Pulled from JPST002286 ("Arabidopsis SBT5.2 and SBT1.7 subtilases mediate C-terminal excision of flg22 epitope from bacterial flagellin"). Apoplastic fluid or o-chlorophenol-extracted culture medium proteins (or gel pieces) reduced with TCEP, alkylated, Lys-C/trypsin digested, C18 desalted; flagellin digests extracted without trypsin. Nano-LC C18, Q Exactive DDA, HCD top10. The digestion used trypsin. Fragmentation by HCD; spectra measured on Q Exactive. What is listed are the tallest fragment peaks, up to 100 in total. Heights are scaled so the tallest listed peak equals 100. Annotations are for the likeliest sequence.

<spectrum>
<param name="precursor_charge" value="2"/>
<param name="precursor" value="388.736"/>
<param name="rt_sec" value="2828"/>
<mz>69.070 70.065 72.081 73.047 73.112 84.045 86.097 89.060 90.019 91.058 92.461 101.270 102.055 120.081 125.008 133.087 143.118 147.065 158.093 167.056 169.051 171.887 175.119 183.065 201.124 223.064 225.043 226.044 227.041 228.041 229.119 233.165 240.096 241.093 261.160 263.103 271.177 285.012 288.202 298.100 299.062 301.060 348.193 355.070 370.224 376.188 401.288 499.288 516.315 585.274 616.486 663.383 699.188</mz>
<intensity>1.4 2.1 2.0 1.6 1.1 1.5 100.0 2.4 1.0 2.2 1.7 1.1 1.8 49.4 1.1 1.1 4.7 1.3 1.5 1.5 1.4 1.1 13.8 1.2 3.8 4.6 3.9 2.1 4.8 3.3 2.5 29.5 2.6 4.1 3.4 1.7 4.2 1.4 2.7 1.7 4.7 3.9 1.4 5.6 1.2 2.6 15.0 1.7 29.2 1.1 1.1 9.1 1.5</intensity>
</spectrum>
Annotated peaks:
663.383,y6
261.160,b2 +LF
516.315,b5 +ALA
499.288,y5-17
233.165,a2
86.097,immonium L/I
120.081,immonium F
ID: LFALANK
ID confidence: long shot, 20%
Runners-up: IFALANK (long shot, 20%); something unlisted (toss-up, 60%)